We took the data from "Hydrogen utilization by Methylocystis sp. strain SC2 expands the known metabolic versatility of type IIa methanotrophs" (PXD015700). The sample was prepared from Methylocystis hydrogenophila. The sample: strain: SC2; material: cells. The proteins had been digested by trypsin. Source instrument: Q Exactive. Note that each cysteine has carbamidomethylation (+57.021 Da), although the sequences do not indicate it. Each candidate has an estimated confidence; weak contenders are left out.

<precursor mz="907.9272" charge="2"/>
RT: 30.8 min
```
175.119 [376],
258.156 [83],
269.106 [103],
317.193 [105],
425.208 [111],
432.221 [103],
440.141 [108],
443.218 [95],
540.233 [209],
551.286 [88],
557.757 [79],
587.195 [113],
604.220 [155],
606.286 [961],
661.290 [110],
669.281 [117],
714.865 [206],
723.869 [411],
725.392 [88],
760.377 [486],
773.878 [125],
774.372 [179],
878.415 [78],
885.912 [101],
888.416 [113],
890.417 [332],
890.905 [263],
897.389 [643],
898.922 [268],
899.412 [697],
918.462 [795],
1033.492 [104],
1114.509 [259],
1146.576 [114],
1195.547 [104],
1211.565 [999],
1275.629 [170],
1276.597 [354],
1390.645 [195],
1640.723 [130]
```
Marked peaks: 175.119 is y1, 918.462 is y8, 1033.492 is y9, 1146.576 is y10, 1275.629 is y11, 1390.645 is y12, 773.878 is y13++, 269.106 is b2, 425.208 is b3, 540.233 is b4, 669.281 is b5, 897.389 is b7, 1195.547 is b10, 1640.723 is b14, 898.922 is parent-H2O++, 899.412 is parent-NH3++
Candidate: MHRDEIDALNSQTER (confident)
Modifications: none | Elemental formula: C72H119N25O28S | Monoisotopic mass: 1813.8377 Da | Precursor error: +1.2 ppm | Bond coverage: 8 of 14 | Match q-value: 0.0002 | Precursor neutral mass: 1813.840 Da | Order not fixed by the main ion series: M1-H2, A8-N10, S11-E14
Likely also present: GDTSNEPPENLNDDAAR [z=2] - 317.193 is y3, 432.221 is y4, 604.220 is b6, 661.290 is y6, 774.372 is y7, 888.416 is y8, 1114.509 is y10, 1211.565 is y11